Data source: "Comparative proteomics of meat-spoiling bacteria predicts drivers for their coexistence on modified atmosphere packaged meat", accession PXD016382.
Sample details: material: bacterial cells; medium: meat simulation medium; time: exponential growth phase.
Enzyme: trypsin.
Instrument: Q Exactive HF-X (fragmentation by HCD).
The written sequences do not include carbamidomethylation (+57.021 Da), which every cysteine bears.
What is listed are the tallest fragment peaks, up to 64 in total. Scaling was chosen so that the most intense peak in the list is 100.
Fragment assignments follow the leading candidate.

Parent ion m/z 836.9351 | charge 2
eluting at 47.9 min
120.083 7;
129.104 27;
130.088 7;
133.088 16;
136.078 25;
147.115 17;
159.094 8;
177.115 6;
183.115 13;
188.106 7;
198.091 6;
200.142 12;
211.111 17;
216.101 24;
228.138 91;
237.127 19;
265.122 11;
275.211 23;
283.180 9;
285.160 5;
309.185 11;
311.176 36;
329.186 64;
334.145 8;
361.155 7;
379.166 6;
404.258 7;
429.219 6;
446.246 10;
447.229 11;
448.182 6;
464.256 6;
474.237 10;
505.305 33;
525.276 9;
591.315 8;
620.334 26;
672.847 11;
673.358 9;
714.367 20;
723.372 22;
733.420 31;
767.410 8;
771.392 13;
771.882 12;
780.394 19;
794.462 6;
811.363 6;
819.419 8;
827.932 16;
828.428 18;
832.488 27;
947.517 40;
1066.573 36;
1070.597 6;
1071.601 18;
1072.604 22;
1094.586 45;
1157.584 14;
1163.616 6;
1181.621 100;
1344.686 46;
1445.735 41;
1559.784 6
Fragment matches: 147.115 -> y1+ +K; 275.211 -> y2+ +K; 404.258 -> y3+ +E; 505.305 -> y4+ +T; 620.334 -> y5+ +D; 733.420 -> y6+ +L; 832.488 -> y7+ +V; 947.517 -> y8+ +D; 1094.586 -> y9+ +F; 1181.621 -> y10+ +S; 591.315 -> y10++; 1344.686 -> y11+ +Y; 672.847 -> y11++; 1445.735 -> y12+ +T; 723.372 -> y12++; 1559.784 -> y13+ +N; 780.394 -> y13++; 228.138 -> b2+ +IN; 329.186 -> b3+ +T; 129.104 -> y1-H2O+; 130.088 -> y1-NH3+; 1163.616 -> y10-H2O+; 714.367 -> y12-H2O++; 771.392 -> y13-H2O++; 771.882 -> y13-NH3++; 211.111 -> b2-NH3+; 311.176 -> b3-H2O+; 474.237 -> b4-H2O+; 200.142 -> a2+; 827.932 -> precursor-H2O++; 828.428 -> precursor-NH3++; 188.106 -> NT-CO internal; 198.091 -> NT-H2O internal; 216.101 -> NT internal; 237.127 -> TY-CO internal; 265.122 -> TY internal; 361.155 -> NTY-H2O internal; 379.166 -> NTY internal; 120.083 -> immonium F; 136.078 -> immonium Y
Candidates:
* INTYSFDVLDTEKK [firm, 99%]
Modifications: none
Formula: C75H117N17O26
Theoretical neutral mass: 1671.8356 Da
Precursor mass error: +12.0 ppm
Matched intensity: 79%
Cleavages seen: 13 of 13
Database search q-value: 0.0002
Order not shown by the fragments: none